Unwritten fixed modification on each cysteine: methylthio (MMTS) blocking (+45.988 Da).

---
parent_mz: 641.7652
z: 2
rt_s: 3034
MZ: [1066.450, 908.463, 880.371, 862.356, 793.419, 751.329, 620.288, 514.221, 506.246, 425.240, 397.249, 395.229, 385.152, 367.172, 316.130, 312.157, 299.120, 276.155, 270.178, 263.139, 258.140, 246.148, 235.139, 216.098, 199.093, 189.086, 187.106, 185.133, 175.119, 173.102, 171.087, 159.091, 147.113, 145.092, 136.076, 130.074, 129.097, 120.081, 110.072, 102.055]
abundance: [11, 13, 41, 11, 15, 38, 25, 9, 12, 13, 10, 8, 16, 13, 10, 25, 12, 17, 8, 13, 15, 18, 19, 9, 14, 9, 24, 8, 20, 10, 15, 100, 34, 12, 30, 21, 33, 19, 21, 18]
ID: ESWEMNTEEK [almost certain]
PTMs: none
Molecular formula: C53H79N13O22S
Calculated mass: 1281.5183 Da
Precursor error: -1.9 ppm
Bonds covered: 7 of 9
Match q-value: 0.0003
Precursor neutral mass: 1281.516 Da
Order not shown by the fragments: E1-S2, T7-E8
Peak annotations: 159.091 immonium W; 880.371 y7; 751.329 y6; 147.113 y1; 620.288 y5; 102.055 a1; 276.155 y2; 385.152 b3-H2O; 506.246 y4; 1066.450 y8; 862.356 y7-H2O; 316.130 internal-WE; 189.086 a2; 216.098 internal-NT

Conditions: Species sampled: Gallus gallus. Sample details: strain: specific-pathogen-free White Leghorn; material: spleen; time: 4 days post-infection. Digest: trypsin. Spectrometer: Q Exactive.